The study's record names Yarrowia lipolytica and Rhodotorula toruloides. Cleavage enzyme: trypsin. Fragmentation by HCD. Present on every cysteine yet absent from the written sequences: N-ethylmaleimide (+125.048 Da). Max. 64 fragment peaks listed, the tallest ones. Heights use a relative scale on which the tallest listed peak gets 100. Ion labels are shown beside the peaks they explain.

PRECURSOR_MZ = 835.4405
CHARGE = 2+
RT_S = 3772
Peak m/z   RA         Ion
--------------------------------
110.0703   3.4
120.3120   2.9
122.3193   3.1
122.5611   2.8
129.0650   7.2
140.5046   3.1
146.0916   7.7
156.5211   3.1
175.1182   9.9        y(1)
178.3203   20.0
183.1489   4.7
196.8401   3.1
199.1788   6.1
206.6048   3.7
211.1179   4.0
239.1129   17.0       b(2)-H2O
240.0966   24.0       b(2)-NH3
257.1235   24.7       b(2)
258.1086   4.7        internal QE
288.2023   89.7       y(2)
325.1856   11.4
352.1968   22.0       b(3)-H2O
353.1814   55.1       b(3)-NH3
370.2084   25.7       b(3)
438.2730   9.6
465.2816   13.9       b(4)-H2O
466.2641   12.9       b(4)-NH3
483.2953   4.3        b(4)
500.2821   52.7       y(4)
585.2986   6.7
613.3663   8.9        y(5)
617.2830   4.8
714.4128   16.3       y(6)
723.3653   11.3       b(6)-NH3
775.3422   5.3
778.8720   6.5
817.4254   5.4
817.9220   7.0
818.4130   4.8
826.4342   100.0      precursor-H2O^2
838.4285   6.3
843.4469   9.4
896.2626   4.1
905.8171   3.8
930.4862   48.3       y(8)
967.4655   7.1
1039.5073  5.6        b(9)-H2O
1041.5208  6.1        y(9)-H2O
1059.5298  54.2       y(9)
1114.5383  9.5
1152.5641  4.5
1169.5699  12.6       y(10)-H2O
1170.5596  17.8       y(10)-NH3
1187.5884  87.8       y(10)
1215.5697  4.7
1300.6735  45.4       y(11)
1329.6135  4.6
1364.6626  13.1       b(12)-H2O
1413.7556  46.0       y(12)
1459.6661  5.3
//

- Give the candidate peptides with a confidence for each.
  QQLIQESETLPDIR
Certainty: confident, 99%

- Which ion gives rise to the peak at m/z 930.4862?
  It is y(8) at m/z 930.4862: the last 8 residues (SETLPDIR), charge 1+.

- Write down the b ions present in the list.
  b2, b3 and b4.

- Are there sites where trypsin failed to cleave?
  The peptide contains none.